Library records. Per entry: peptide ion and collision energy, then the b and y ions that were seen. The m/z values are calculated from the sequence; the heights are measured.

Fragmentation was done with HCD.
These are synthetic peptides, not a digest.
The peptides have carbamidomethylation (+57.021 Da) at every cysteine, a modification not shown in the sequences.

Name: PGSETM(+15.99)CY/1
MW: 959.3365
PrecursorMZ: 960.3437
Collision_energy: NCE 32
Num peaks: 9
155.08 130 b2
242.11 330 b3
342.11 999 y2
371.16 849 b4
472.20 460 b5
489.15 380 y3
590.19 170 y4
619.24 260 b6
779.27 190 b7

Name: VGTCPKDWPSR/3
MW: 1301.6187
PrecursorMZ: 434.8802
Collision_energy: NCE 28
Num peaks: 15
157.10 40 b2
175.12 40 y1
180.11 20 y3++
262.15 10 y2
359.20 110 y3
394.71 10 y6++
443.23 150 y7++
523.25 140 y8++
545.28 150 y4
573.77 120 y9++
602.28 999 y10++
660.31 80 y5
788.40 20 y6
885.46 190 y7
1045.49 10 y8

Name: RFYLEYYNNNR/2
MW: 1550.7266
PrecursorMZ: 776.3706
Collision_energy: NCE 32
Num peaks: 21
175.12 999 y1
289.16 100 y2
304.18 90 b2
403.20 60 y3
467.24 110 b3
517.25 100 y4
518.25 50 b7++
580.32 190 b4
632.29 60 b9++
680.31 130 y5
709.37 829 b5
843.37 729 y6
872.43 539 b6
972.42 320 y7
1035.49 370 b7
1085.50 290 y8
1149.54 270 b8
1248.56 480 y9
1263.58 180 b9
1377.62 350 b10
1395.63 739 y10

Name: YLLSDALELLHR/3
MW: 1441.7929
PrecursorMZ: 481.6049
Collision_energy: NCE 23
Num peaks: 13
175.12 20 y1
277.15 290 b2
312.18 40 y2
390.24 20 b3
425.26 30 y3
426.26 30 y7++
483.77 50 y8++
527.29 220 y9++
538.35 30 y4
583.83 999 y10++
640.37 130 y11++
667.39 30 y5
780.47 10 y6

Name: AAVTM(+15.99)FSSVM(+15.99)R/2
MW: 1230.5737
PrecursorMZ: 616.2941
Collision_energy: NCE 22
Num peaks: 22
143.08 80 b2
175.12 70 y1
242.15 200 b3
322.15 110 y2
343.20 190 b4
421.22 70 y3
445.20 80 y7++
490.23 170 b5
495.72 999 y8++
508.25 230 y4
545.26 659 y9++
580.78 80 y10++
595.29 430 y5
637.30 130 b6
724.33 90 b7
742.36 569 y6
811.37 30 b8
889.39 390 y7
910.43 20 b9
990.44 529 y8
1057.47 40 b10
1089.51 70 y9

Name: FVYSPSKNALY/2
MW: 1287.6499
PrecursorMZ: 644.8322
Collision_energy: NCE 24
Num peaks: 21
182.08 559 y1
247.14 629 b2
295.17 190 y2
396.72 200 y7++
410.21 210 b3
462.23 90 b8++
480.25 30 y4
497.24 190 b4
497.75 470 b9++
521.76 110 y9++
554.30 220 b10++
608.34 20 y5
695.37 40 y6
792.43 729 y7
809.42 40 b7
879.46 460 y8
923.46 100 b8
994.50 999 b9
1042.52 919 y9
1107.58 639 b10
1141.59 30 y10

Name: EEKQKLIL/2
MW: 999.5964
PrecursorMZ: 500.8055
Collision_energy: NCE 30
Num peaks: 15
132.10 599 y1
245.19 999 y2
259.09 171 b2
371.76 371 y6++
378.72 257 b6++
387.19 86 b3
435.26 685 b7++
436.28 228 y7++
486.36 228 y4
515.25 171 b4
614.42 228 y5
643.34 257 b5
742.52 371 y6
756.43 714 b6
869.51 200 b7

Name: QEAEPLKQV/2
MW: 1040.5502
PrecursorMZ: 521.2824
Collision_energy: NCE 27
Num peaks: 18
118.09 60 y1
246.14 190 y2
258.11 180 b2
292.69 90 y5++
329.15 60 b3
357.21 30 y6++
374.24 180 y3
398.71 20 b7++
458.19 120 b4
462.74 80 b8++
487.32 30 y4
584.38 999 y5
668.33 60 b6
713.42 80 y6
784.46 220 y7
796.42 110 b7
913.50 40 y8
924.48 20 b8

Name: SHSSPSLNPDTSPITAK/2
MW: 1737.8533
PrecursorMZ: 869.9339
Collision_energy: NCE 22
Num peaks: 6
225.10 999 b2
399.16 666 b4
810.37 666 b8
929.49 666 y9
1340.71 666 y13
1514.77 333 y15

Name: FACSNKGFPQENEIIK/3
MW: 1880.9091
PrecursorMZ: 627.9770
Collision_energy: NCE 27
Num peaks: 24
147.11 100 y1
219.11 240 b2
260.20 60 y2
373.28 20 y3
379.14 70 b3
456.71 20 b8++
485.76 559 y8++
502.32 10 y4
559.30 20 y9++
616.37 50 y5
651.86 40 y11++
708.31 10 b6
708.88 70 y12++
745.41 120 y6
752.39 340 y13++
755.33 30 b13++
765.33 100 b7
832.41 999 y14++
867.93 360 y15++
873.47 70 y7
912.40 190 b8
970.52 320 y8
1117.59 20 y9
1174.61 70 y10

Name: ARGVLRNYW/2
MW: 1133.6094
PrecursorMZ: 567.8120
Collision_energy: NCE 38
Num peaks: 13
205.10 310 y1
228.15 160 b2
285.17 50 b3
327.21 390 b6++
368.16 120 y2
384.24 480 b4
465.77 60 b8++
497.32 270 b5
532.29 90 y8++
638.30 140 y4
653.42 70 b6
850.46 120 y6
907.48 999 y7

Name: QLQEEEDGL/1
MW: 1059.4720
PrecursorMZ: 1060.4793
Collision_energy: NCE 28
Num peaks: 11
242.15 480 b2
370.21 999 b3
433.19 220 y4
499.25 579 b4
562.24 280 y5
628.29 559 b5
691.28 300 y6
757.34 619 b6
819.34 400 y7
872.36 420 b7
929.38 460 b8

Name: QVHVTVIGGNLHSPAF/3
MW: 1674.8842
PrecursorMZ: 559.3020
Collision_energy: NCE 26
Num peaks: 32
166.09 999 y1
228.13 20 b2
237.12 50 y2
283.16 20 b5++
332.69 50 b6++
334.18 40 y3
365.19 80 b3
389.23 40 b7++
417.75 30 b8++
421.21 30 y4
421.71 30 y8++
446.26 30 b9++
450.22 70 y9++
464.26 80 b4
503.28 20 b10++
506.76 90 y10++
558.27 50 y5
559.82 60 b11++
565.31 120 b5
628.35 90 b12++
664.38 529 b6
671.35 40 y6
671.86 130 b13++
720.39 40 b14++
755.91 819 b15++
777.46 110 b7
785.39 40 y7
834.48 30 b8
842.42 80 y8
891.50 20 b9
899.44 410 y9
1012.52 40 y10